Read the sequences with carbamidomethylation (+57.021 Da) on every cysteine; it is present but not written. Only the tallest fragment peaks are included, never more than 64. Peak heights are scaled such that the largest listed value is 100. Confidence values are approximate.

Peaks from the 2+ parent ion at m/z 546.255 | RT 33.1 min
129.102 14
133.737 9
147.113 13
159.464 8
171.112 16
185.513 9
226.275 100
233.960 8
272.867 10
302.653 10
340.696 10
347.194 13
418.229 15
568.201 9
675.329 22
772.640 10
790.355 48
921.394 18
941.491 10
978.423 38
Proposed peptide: LGMDQEAAEK
Assignment confidence: 99%
PTMs: none
Monoisotopic mass: 1090.4965 Da
Bond coverage: 7 of 9
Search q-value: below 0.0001
Protein's organism: Chlamydomonas reinhardtii
Precursor neutral mass: 1090.495 Da
Fragment annotation:
129.102 14 y1-18
133.737 9 ?
147.113 13 y1
159.464 8 ?
171.112 16 b2
185.513 9 ?
226.275 100 ?
233.960 8 ?
272.867 10 ?
302.653 10 ?
340.696 10 ?
347.194 13 y3
418.229 15 y4
568.201 9 ?
675.329 22 y6
772.640 10 ?
790.355 48 y7
921.394 18 y8
941.491 10 ?
978.423 38 y9

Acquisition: The study's record names Synechocystis sp. PCC 6803 and Chlamydomonas reinhardtii. Recorded for this sample: extract: co-immunoprecipitation eluate, in-gel trypsin digest. Enzyme used for proteolysis: trypsin. MS2 fragmentation method: HCD.